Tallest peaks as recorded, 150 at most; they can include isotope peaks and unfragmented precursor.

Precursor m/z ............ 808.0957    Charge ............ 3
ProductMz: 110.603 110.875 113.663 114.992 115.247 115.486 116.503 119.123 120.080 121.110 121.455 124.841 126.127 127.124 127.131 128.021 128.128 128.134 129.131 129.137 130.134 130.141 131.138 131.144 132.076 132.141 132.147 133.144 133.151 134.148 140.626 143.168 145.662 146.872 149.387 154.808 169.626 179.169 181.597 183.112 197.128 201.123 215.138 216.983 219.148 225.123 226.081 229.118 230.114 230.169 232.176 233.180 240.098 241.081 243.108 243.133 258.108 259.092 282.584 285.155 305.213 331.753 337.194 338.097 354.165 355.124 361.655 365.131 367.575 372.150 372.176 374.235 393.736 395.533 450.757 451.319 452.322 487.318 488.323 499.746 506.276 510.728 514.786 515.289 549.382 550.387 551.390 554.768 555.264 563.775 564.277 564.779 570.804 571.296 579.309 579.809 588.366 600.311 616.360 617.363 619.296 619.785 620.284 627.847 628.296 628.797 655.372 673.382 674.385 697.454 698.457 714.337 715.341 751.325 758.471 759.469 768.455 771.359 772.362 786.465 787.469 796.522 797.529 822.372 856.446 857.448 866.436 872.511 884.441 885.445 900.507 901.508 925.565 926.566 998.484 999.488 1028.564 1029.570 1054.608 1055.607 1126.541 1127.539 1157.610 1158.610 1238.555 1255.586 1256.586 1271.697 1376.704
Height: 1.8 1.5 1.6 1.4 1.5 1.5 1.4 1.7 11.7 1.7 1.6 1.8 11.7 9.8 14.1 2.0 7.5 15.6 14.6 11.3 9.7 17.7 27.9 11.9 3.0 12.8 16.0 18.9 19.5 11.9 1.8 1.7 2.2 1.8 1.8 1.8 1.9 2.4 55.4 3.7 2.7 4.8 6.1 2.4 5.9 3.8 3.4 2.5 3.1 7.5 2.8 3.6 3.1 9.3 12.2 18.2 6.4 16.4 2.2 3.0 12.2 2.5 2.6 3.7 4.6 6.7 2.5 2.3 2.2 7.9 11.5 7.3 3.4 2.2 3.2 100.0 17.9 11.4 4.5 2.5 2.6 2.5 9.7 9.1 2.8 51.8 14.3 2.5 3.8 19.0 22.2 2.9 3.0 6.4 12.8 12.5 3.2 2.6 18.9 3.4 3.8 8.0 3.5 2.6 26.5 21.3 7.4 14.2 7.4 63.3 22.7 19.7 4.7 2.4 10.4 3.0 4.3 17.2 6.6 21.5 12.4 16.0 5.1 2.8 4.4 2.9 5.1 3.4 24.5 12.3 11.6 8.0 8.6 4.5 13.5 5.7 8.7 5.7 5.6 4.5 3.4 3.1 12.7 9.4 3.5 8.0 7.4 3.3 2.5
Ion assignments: 451.319 [y1], 697.454 [y3], 550.387 [y2], 131.138 [tag reporter], 884.441 [b5], 698.457 [y3 isotope], 786.465 [b5-98], 714.337 [b3], 133.151 [tag reporter], 133.144 [tag reporter], 616.360 [b3-98], 243.133 [int. LE], 452.322 [y1 isotope], 130.141 [tag reporter], 771.359 [b4], 259.092 [int. EE], 796.522 [y4], 132.147 [tag reporter], 128.134 [tag reporter], 129.131 [tag reporter], 551.390 [y2 isotope], 673.382 [b4-98], 127.131 [tag reporter], 998.484 [b6], 132.141 [tag reporter], 1157.610 [b8-98], 787.469 [b5-98 isotope], 885.445 [b5 isotope], 305.213 [cleaved tag], 243.108 [int. NQ], 131.144 [tag reporter], 134.148 [tag reporter], 126.127 [tag reporter], 120.080 [imm F], 900.507 [b6-98], 372.176 [int. ELE], 487.318 [b2-98], 129.137 [tag reporter], 127.124 [tag reporter], 130.134 [tag reporter], 1158.610 [b8-98 isotope], 241.081 [int. EE-18], 1028.564 [b7-98], 925.565 [y5], 901.508 [b6-98 isotope], 1255.586 [b8], 372.150 [int. NQE], 128.128 [tag reporter], 674.385 [b4-98 isotope], 1256.586 [b8 isotope], 772.362 [b4 isotope], 258.108 [int. QE], 215.138 [int. LE-28], 1029.570 [b7-98 isotope], 999.488 [b6 isotope], 1054.608 [y6], 797.529 [y4 isotope], 866.436 [b5-18], 201.123 [int. EV-28], 715.341 [b3 isotope], 354.165 [int. ELE-18], 926.566 [y5 isotope], 1055.607 [y6 isotope], 488.323 [b2-98 isotope], 856.446 [a5], 225.123 [int. LE-18], 1238.555 [b8-17], 1126.541 [b7], 617.363 [b3-98 isotope], 240.098 [int. QE-18], 1127.539 [b7 isotope], 230.114 [int. QE-28], 285.155 [int. GLN], 857.448 [a5 isotope], 229.118 [int. EV]
Peptide matches:
  [TMTpro]-S[Phospho]LEGLNQELEEVFVK[TMTpro] (99%)
Modifications: a TMTpro tag on the N-terminus, phosphorylation on S1 and a TMTpro tag on K15; Elemental formula: C93[13C]14H175N20[15N]4O36P; Calculated mass: 2421.2690 Da; Explained intensity: 71%; Cleavages seen: 12 of 14; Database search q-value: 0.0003; Protein match: Protein FAM117A (Fam117a, Q7TNF9); Residues: 213-227; Measured neutral mass: 2421.265 Da; Order taken from the database: S1-E3

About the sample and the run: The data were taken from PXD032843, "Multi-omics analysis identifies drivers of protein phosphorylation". Sampled organism(s): Mus musculus. The sample: strain: Collaborative Cross strains (mixed in multiplex); material: heart; treatment: fasted 6 hours; extract: Fe-NTA phosphopeptide enrichment; multiplexed samples: male and female mice of 58 Collaborative Cross strains plus pooled reference. Protein digestion was performed with trypsin. The method of fragmentation was HCD.